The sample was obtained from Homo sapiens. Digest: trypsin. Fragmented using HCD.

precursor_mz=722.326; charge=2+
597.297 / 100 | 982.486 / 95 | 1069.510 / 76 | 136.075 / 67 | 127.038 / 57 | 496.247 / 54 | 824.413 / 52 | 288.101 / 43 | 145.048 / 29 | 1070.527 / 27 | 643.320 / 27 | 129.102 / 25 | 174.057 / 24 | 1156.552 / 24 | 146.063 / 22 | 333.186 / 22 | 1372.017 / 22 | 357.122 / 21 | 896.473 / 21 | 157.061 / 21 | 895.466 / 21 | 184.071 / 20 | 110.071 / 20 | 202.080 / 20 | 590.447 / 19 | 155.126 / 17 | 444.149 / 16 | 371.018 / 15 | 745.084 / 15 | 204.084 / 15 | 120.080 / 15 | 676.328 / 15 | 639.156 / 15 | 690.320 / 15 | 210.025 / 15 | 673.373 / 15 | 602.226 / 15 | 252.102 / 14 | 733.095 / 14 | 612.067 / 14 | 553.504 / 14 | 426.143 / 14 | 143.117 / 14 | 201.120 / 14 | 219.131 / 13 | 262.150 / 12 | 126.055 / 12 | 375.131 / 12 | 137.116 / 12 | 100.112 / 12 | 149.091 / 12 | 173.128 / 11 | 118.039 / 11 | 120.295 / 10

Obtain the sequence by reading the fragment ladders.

Precursor record: m/z 722.326 | charge 2+ | neutral mass 1442.637 Da.

y ions in order from the C-terminus, measured from water plus a proton (19.018):
y2 262.150: +243.132 = a gap that fits D + K, or R + S (order open)
y3 333.186: +71.036 = A
y4 496.247: +163.061 = Y
y5 597.297: +101.050 = T
y7 824.413: +227.116 = a gap that fits L/I + N, or Q + V (order open)
y8 895.466: +71.053 = A
y9 982.486: +87.020 = S
y10 1069.510: +87.024 = S
y11 1156.552: +87.042 = S
MH+ exceeds the last y ion by 287.09, corresponding to residues not identified by this step

b ions: N-terminus first, starting mass one proton (1.007):
b1 174.057: +173.050 = M with the terminal +42.01
b2 288.101: +114.044 = N
b3 375.131: +87.030 = S

From these steps alone: [Acetyl]-MNSSSA[gap 227.116]TYA[gap 243.132].

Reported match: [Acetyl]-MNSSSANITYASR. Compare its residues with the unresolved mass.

The gap of 227.116 is NI, calculated 227.127.
The gap of 243.132 is SR, calculated 243.133.
Total: 1442.646 Da calculated, 1442.637 Da from the precursor.

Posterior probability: 99%
Labelled peaks: 136.075 is imm Y | 146.063 is a1 | 174.057 is b1 | 184.071 is internal NS-H2O | 202.080 is internal NS | 262.150 is y2 | 288.101 is b2 | 333.186 is y3 | 357.122 is b3-H2O | 375.131 is b3 | 444.149 is b4-H2O | 496.247 is y4 | 597.297 is y5 | 602.226 is b6-H2O | 824.413 is y7 | 895.466 is y8 | 896.473 is y8+i | 982.486 is y9 | 1069.510 is y10 | 1156.552 is y11